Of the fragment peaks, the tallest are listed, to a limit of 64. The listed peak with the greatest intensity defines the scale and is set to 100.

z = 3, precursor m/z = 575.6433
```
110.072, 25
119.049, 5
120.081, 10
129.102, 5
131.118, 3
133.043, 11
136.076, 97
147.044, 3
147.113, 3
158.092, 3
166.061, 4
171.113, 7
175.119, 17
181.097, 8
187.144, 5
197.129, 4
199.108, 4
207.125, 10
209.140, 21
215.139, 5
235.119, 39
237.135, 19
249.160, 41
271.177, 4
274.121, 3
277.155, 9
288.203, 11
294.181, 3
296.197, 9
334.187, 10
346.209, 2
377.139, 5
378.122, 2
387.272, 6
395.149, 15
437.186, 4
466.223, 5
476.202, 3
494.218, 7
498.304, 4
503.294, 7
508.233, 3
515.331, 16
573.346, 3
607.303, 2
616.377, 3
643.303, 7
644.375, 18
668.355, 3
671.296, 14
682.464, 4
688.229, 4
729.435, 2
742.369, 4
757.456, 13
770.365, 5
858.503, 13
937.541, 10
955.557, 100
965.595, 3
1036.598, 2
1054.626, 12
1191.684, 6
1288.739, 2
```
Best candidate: YLC[Carbamidomethyl]PHVPTLEQVLR
ID confidence: 99%
Monoisotopic mass: 1723.9080 Da
Error: +0.1 ppm
Intensity explained: 87%
Bonds covered: 12 of 13
Observed mass: 1723.908 Da
Peak labels:
ion	m/z
y8	955.557
immonium Y	136.076
a2	249.160
internal-PH	235.119
immonium H	110.072
internal-HV-CO	209.140
internal-HV	237.135
y5	644.375
y1	175.119
y4	515.331
internal-C[Carbamidomethyl]PH	395.149
b5	671.296
y6	757.456
y7	858.503
y9	1054.626
y2	288.203
immonium C(cam)	133.043
y8-H2O	937.541
internal-PHV	334.187
internal-PH-CO	207.125
b2	277.155
internal-PT-H2O	181.097
a5	643.303
internal-C[Carbamidomethyl]PHV	494.218
internal-PT-CO	171.113
y3	387.272
y10	1191.684
b6	770.365
internal-TL-CO	187.144
internal-TL	215.139
internal-PT	199.108
b3	437.186
internal-VP	197.129
a6	742.369
y4-NH3	498.304
y2-NH3	271.177
internal-LC[Carbamidomethyl]PH	508.233
internal-LC[Carbamidomethyl]	274.121
y1-NH3	158.092
y11	1288.739

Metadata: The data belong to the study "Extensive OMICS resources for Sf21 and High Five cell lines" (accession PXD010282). Species in the dataset: Spodoptera frugiperda and Trichoplusia ni. The protein sample was treated with trypsin for digestion. The software merged each recognised isotope cluster into one peak at charge 1.